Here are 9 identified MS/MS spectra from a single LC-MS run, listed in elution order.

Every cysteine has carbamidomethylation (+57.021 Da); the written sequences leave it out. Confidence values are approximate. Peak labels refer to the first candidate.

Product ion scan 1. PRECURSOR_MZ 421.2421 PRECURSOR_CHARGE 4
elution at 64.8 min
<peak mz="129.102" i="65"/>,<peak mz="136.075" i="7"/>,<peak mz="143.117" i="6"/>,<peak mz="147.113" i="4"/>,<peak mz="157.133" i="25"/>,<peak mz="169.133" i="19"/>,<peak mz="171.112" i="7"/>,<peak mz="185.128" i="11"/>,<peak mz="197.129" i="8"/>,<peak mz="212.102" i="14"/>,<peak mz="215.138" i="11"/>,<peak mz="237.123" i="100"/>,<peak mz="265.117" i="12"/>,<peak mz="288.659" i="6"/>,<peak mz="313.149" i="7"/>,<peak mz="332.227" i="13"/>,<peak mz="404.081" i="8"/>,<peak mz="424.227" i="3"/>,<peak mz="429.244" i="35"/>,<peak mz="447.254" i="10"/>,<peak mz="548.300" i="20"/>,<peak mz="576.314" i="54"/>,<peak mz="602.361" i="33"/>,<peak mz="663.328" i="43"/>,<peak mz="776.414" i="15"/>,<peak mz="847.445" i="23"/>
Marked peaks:
| m/z | ion |
|---|---|
| 129.10 | y1-H2O |
| 663.33 | y6 |
| 429.24 | y4-H2O |
| 847.45 | y8 |
| 548.30 | y5 |
| 776.41 | y7 |
| 332.23 | y3 |
| 447.25 | y4 |
| 313.15 | internal-PNT |
| 147.11 | y1 |
| 424.23 | y8++ |
Hits:
* VKPNTPVVAIDTDGKK (90%)
Formula: C74H128N20O24
Monoisotopic mass: 1680.9410 Da
Protein match: Large ribosomal subunit assembly factor BipA (typA, A0AAD0LBC2)
Position in protein: 231-246

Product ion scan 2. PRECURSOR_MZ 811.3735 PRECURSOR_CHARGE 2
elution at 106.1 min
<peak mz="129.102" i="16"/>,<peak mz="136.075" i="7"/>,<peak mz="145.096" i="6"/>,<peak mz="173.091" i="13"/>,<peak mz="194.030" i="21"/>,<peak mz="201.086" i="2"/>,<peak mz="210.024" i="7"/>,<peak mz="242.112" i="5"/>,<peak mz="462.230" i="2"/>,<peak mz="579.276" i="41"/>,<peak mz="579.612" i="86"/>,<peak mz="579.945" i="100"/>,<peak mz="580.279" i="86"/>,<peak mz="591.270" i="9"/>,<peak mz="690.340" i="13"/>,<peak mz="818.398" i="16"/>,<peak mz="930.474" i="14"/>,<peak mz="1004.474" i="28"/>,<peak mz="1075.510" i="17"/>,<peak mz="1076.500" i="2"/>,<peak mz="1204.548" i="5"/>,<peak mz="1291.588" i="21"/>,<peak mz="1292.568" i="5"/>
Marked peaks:
| m/z | ion |
|---|---|
| 1004.47 | y8 |
| 1291.59 | y11 |
| 1075.51 | y9 |
| 818.40 | y7 |
| 173.09 | b2 |
| 690.34 | y6 |
| 591.27 | y5 |
| 145.10 | a2 |
| 242.11 | b3-H2O |
| 1204.55 | y10 |
| 462.23 | y4 |
Hits:
* TASASEAWQVETEGR (99%)
Formula: C67H104N20O27
Monoisotopic mass: 1620.7380 Da
Protein match: DNA mismatch repair protein MutL (mutL, Q88DD1)
Position in protein: 118-132

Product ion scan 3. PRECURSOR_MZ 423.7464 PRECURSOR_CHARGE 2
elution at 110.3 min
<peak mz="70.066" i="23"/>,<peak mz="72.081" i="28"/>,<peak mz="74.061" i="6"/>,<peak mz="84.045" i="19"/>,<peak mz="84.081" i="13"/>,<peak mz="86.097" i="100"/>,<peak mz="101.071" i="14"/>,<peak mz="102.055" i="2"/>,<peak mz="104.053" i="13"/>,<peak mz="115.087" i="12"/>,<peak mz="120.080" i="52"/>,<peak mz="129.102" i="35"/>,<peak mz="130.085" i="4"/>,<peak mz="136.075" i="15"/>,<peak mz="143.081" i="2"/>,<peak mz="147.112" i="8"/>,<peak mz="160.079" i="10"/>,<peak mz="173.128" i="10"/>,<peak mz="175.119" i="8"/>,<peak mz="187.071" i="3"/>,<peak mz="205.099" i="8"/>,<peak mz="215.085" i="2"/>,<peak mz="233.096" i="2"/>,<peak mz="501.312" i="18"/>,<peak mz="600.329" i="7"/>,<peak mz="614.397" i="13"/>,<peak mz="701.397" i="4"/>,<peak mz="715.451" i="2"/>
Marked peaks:
| m/z | ion |
|---|---|
| 86.10 | immonium L/I |
| 72.08 | immonium V |
| 501.31 | y5 |
| 104.05 | immonium M |
| 614.40 | y6 |
| 205.10 | a2 |
| 175.12 | y1 |
| 74.06 | immonium T |
| 715.45 | y7 |
| 233.10 | b2 |
| 215.09 | b2-H2O |
Hits:
* MTIGVIGR (98%)
Formula: C36H67N11O10S
Monoisotopic mass: 845.4793 Da
Protein match: Large ribosomal subunit protein uL3 (rplC, Q88QN5)
Position in protein: 1-8

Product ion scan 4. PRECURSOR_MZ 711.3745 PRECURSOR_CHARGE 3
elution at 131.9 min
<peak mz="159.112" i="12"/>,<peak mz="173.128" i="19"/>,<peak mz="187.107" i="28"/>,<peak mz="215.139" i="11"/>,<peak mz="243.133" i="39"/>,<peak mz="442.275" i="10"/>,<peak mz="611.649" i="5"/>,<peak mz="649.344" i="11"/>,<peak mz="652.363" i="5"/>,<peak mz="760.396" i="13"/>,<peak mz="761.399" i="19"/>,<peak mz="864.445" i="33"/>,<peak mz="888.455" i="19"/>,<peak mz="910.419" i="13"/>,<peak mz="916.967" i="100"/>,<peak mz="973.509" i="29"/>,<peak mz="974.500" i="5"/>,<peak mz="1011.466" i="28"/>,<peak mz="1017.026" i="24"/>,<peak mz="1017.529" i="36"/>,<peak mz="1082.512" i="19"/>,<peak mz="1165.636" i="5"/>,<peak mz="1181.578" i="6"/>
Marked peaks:
| m/z | ion |
|---|---|
| 916.97 | y18++ |
| 1017.53 | y20++ M+1 |
| 864.45 | y8 |
| 973.51 | y19++ |
| 187.11 | b2 |
| 1017.03 | y20++ |
| 888.46 | y17++ |
| 760.40 | y14++ |
| 159.11 | a2 |
| 649.34 | y19+++ |
| 611.65 | y18+++ |
| 652.36 | y6 |
Hits:
* VSLGGAQGHYGIKPDLSTFGK (90%)
Formula: C96H150N26O29
Monoisotopic mass: 2131.1062 Da
Protein match: Glutamate-1-semialdehyde 2,1-aminomutase (hemL, Q88DP0)
Position in protein: 245-265
Likely also present: LEVATGESVTFDR/2 at m/z 712.36, with b2 243.13, y8 910.42, y9 1011.47, y10 1082.51, y11 1181.58

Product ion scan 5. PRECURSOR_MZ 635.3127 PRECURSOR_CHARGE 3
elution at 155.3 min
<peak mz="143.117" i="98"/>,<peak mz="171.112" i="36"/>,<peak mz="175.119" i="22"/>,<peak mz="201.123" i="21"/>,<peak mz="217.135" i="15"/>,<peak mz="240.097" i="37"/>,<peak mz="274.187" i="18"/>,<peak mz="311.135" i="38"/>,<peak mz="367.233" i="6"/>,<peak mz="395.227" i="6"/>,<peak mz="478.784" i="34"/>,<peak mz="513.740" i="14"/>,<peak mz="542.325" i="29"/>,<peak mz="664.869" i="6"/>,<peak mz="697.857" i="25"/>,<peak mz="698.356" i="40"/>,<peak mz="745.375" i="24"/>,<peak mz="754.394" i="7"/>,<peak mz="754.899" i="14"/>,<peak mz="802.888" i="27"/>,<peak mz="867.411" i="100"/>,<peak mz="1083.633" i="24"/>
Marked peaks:
| m/z | ion |
|---|---|
| 867.41 | y14++ |
| 143.12 | a2 |
| 171.11 | b2 |
| 802.89 | y13++ |
| 745.38 | y12++ |
| 175.12 | y1 |
| 274.19 | y2 |
Hits:
* AVEDFFREHGLEAEVR (90%)
Formula: C84H126N24O27
Monoisotopic mass: 1902.9224 Da
Protein match: Thiopurine S-methyltransferase (tpm, Q88LQ9)
Position in protein: 71-86

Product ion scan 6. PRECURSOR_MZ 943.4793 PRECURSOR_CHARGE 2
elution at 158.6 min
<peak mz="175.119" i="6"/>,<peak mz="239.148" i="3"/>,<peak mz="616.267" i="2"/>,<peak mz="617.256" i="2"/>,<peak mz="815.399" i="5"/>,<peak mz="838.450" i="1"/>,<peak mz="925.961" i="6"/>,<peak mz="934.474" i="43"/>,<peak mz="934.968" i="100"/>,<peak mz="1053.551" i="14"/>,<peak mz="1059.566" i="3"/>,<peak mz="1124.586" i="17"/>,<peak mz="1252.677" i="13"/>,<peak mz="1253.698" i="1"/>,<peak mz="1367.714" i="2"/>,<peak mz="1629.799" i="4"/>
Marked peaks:
| m/z | ion |
|---|---|
| 934.97 | p-NH3++ |
| 934.47 | p-H2O++ |
| 1124.59 | y10 |
| 1053.55 | y9 |
| 1252.68 | y11 |
| 175.12 | y1 |
| 815.40 | y14++ |
| 1629.80 | y14 |
| 239.15 | b2-H2O |
| 617.26 | b5-NH3 |
| 616.27 | b5-H2O |
| 1367.71 | y12 |
| 838.45 | y7 |
Hits:
* QKDFDKASQAFNAFLR (90%)
Formula: C85H128N24O25
Monoisotopic mass: 1884.9482 Da
Protein match: Cell division coordinator CpoB (cpoB, P0A130)
Position in protein: 161-176

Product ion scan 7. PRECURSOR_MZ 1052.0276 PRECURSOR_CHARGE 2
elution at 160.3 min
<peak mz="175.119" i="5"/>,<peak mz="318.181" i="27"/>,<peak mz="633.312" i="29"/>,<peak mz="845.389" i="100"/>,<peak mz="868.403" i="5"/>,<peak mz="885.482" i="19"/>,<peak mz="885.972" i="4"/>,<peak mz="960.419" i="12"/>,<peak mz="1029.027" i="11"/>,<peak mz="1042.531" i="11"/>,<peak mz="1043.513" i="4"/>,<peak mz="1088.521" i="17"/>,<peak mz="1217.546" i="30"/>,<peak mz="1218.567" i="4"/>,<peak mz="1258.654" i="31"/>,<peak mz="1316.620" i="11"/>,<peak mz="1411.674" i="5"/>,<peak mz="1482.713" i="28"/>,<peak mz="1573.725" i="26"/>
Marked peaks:
| m/z | ion |
|---|---|
| 845.39 | y7 |
| 1258.65 | b11 |
| 1217.55 | y10 |
| 633.31 | y5 |
| 318.18 | b3 |
| 1573.73 | y13 |
| 1088.52 | y9 |
| 960.42 | y8 |
| 1316.62 | y11 |
| 175.12 | y1 |
| 1043.51 | p-NH3++ |
Hits:
* LGFLVEQVEKDPDNALCR (99%)
Formula: C91H147N25O30S
Monoisotopic mass: 2102.0466 Da
Protein match: Dehydrogenase subunit (PP_1661, Q88MB3)
Position in protein: 466-483

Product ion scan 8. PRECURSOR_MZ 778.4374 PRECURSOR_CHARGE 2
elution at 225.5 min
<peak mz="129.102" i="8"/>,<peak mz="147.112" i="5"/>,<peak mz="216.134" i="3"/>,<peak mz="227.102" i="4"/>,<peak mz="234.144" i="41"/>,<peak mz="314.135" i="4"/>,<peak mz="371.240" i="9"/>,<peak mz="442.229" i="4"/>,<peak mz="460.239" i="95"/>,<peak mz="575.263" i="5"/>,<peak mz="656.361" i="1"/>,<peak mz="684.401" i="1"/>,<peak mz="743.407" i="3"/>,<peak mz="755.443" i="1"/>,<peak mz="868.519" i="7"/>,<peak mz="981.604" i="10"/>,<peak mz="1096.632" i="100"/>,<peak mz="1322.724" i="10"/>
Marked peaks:
| m/z | ion |
|---|---|
| 1096.63 | b10 |
| 460.24 | y4 |
| 234.14 | y2 |
| 1322.72 | b12 |
| 981.60 | b9 |
| 129.10 | y1-H2O |
| 868.52 | b8 |
| 575.26 | y5 |
| 147.11 | y1 |
| 442.23 | y4-H2O |
| 314.14 | internal-PES |
| 227.10 | internal-PE |
| 216.13 | y2-H2O |
| 755.44 | b7 |
| 684.40 | b6 |
Hits:
* SLRDVIALLDPESK (99%)
Formula: C68H118N18O23
Monoisotopic mass: 1554.8617 Da
Protein match: Transcriptional regulator MvaT, P16 subunit (PP_1366, Q88N50)
Position in protein: 50-63

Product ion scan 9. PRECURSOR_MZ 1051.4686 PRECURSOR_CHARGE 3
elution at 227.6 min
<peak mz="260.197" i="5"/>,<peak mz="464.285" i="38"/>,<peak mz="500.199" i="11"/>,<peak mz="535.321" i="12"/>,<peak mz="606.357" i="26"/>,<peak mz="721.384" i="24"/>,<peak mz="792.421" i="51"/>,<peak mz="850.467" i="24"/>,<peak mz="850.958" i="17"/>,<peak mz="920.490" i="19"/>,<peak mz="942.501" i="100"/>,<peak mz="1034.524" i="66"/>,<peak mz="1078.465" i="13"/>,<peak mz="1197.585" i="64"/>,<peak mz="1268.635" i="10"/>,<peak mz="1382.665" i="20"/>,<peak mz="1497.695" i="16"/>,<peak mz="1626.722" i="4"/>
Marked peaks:
| m/z | ion |
|---|---|
| 1034.52 | y10 |
| 1197.59 | y11 |
| 792.42 | y8 |
| 464.29 | y4 |
| 606.36 | y6 |
| 721.38 | y7 |
| 1382.67 | y14 |
| 1497.70 | y15 |
| 1078.47 | b10 |
| 535.32 | y5 |
| 500.20 | b5-H2O |
| 260.20 | y2 |
| 1626.72 | y16 |
Hits:
* SDDSLFDANIATFEEDGGAYNQADAAGFIK (90%)
Formula: C137H198N34O52
Monoisotopic mass: 3151.3894 Da
Protein match: Argininosuccinate synthase (argG, P59604)
Position in protein: 359-388

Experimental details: The sample analysed here came from Pseudomonas putida KT2440. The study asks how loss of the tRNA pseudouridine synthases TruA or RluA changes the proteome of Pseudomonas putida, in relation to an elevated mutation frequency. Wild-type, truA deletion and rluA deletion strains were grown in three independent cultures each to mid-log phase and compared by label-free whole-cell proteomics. Conditions of this sample: strain: PaW85 (KT2440 isogenic); material: whole cells; genotype: rluA deletion; medium: M9 glucose + casamino acids; time: mid-log phase. The digestion used trypsin. Measurements were performed with LTQ Orbitrap XL as the instrument.